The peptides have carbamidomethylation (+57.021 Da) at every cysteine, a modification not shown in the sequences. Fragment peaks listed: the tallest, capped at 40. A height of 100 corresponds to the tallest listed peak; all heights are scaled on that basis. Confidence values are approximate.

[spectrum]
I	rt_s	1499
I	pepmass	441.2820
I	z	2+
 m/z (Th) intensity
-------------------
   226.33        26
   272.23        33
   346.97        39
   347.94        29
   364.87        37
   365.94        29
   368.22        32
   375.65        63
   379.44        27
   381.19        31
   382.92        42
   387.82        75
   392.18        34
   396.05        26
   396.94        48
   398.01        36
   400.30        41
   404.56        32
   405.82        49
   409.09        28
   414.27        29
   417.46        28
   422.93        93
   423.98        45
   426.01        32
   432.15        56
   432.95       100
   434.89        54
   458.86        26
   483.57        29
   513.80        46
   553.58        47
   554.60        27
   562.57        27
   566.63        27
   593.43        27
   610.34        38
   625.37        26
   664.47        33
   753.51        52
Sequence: ASLPIKPR, almost certain, 98%
Modifications: none; Molecular formula: C40H72N12O10; Theoretical neutral mass: 880.5494 Da; Explained intensity: 15%; Bonds covered: 2 of 7; Neutral mass: 880.549 Da; Order not shown by the fragments: S2-I5, K6-R8
Assigned peaks:
- 272.23: y2+ or b3+
- 400.30: y3+
- 405.82: y7++
- 432.15: precursor-H2O++
- 593.43: b6-NH3+ or y5-NH3+
- 610.34: y5+ or b6+

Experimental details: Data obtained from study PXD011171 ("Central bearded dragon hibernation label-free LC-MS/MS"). organism=Pogona vitticeps. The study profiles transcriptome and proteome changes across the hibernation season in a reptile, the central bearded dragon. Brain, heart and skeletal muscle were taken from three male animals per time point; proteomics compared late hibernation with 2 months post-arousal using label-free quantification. Protease: trypsin. Instrument of acquisition: Orbitrap Fusion Lumos. Low-resolution MS/MS; allow 0.5 m/z on fragment masses.